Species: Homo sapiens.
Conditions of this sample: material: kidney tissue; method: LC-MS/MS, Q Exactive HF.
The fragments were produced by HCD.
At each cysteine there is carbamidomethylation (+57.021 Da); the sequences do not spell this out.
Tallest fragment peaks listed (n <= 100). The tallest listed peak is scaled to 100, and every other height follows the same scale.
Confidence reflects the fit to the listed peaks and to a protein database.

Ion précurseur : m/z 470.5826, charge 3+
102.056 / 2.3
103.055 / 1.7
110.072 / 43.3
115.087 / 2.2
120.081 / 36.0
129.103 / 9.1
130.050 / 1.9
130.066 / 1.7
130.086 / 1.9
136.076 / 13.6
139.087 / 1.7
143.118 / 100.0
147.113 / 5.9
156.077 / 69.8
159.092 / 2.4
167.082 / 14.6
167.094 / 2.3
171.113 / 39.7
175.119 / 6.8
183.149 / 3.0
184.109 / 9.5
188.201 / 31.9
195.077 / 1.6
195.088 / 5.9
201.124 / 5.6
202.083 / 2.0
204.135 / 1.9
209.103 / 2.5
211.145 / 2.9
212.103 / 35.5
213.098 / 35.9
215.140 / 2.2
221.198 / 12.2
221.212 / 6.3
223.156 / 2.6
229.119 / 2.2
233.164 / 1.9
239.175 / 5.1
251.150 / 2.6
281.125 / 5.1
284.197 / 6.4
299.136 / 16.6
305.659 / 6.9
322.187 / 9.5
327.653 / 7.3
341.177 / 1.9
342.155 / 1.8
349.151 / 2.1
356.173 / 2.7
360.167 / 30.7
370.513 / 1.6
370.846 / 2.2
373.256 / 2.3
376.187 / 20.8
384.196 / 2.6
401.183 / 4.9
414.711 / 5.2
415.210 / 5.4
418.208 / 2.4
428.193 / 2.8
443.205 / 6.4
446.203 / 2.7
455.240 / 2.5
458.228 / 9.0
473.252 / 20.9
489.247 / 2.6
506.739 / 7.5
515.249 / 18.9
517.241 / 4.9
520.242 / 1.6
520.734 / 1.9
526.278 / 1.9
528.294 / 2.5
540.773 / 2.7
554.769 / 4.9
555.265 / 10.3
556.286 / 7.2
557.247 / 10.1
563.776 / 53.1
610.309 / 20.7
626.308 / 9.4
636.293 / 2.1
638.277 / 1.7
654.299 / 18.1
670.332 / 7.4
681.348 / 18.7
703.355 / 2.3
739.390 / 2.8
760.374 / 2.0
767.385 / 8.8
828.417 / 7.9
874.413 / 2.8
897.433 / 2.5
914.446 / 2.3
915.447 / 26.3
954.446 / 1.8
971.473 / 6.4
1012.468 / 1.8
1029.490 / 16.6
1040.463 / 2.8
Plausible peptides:
#1 GIIPNSFAHIFGH (99%)
Modifications: none | Matched intensity: 75% | Bond coverage: 11 of 12 | From protein: Kinesin-like protein KIF3A (KIF3A, Q9Y496) | Residues: 121-133 | Taxon: Homo sapiens | Neutral mass: 1408.726 Da
Ions assigned: 110.072 is immonium H | 120.081 is immonium F | 143.118 is a2 | 156.077 is y1 | 171.113 is b2 | 183.149 is internal IP-CO | 184.109 is internal PN-CO | 195.088 is y2-H2O | 202.083 is internal NS | 209.103 is internal AH | 211.145 is internal IP | 212.103 is internal PN | 213.098 is y2 | 223.156 is internal HI-CO | 251.150 is internal HI | 281.125 is internal PNS-H2O | 284.197 is b3 | 299.136 is internal PNS | 305.659 is y5++ | 322.187 is internal AHI | 341.177 is y6++ | 342.155 is y3-H2O | 349.151 is internal NSF | 356.173 is internal FAH | 360.167 is y3 | 376.187 is y10+++ | 414.711 is y7++ | 415.210 is y7++ iso1 | 443.205 is internal SFAH | 446.203 is internal PNSF | 455.240 is y4-H2O | 458.228 is y8++ | 473.252 is y4 | 506.739 is y9-NH3++ | 515.249 is y9++ | 517.241 is internal PNSFA | 554.769 is y10-H2O++ | 555.265 is y10-NH3++ | 563.776 is y10++ | 610.309 is y5 | 654.299 is internal PNSFAH | 681.348 is y6 | 828.417 is y7 | 897.433 is y8-H2O | 915.447 is y8 | 1012.468 is y9-NH3 | 1029.490 is y9